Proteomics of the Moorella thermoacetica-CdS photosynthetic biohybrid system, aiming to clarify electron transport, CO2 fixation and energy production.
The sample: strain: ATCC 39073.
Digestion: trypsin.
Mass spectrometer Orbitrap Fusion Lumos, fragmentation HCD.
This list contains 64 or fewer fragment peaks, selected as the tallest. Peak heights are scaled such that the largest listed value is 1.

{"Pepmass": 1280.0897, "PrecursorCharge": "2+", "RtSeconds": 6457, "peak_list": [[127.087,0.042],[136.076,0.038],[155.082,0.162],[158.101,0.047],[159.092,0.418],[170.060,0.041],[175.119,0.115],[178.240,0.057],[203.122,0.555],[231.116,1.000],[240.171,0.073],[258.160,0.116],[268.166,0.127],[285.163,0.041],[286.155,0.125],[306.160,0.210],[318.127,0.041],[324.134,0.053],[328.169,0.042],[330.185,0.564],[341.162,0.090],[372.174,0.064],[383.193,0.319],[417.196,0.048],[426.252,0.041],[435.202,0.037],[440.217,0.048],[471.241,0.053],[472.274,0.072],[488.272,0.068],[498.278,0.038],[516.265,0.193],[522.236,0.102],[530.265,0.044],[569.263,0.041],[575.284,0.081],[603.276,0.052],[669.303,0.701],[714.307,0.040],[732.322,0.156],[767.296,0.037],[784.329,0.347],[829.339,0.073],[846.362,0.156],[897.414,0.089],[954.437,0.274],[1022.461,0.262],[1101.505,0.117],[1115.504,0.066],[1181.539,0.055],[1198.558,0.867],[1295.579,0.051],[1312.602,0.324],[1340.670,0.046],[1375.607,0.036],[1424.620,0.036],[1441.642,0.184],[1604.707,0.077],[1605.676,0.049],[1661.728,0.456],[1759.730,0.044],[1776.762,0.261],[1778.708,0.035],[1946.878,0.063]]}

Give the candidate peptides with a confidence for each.
1. MVVWPGIDGYENPFGIDFSEMR (99%)

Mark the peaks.
y1 175.119, y2 306.160, y3 435.202, y4 522.236, y5 669.303, y6 784.329, y7 897.414, y8 954.437, y9 1101.505, y10 1198.558, y11 1312.602, y12 1441.642, y13 1604.707, y14 1661.728, y15 1776.762, y17 1946.878, y18(2+) 1022.461, y19(2+) 1115.504, b2 231.116, b3 330.185, b4 516.265, y3-18 417.196, y10-17 1181.539, y11-17 1295.579, y12-17 1424.620, y15-17 1759.730, a2 203.122, a4 488.272, internal PG-28 127.087, internal PG 155.082, internal VW-28 258.160, internal PGI 268.166, internal VW 286.155, internal WPG 341.162, internal PGID 383.193, internal PGIDG 440.217, internal PFGID 530.265, internal PGIDGY 603.276, imm Y 136.076, imm W 159.092

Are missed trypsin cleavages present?
No missed cleavages.

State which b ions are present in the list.
b2, b3 and b4.

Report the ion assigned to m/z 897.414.
At m/z 897.414 the ion is y7, which denotes the last 7 residues (IDFSEMR), charge 1+.

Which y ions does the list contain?
y1, y2, y3, y4, y5, y6, y7, y8, y9, y10, y11, y12, y13, y14, y15, y17, y18 and y19.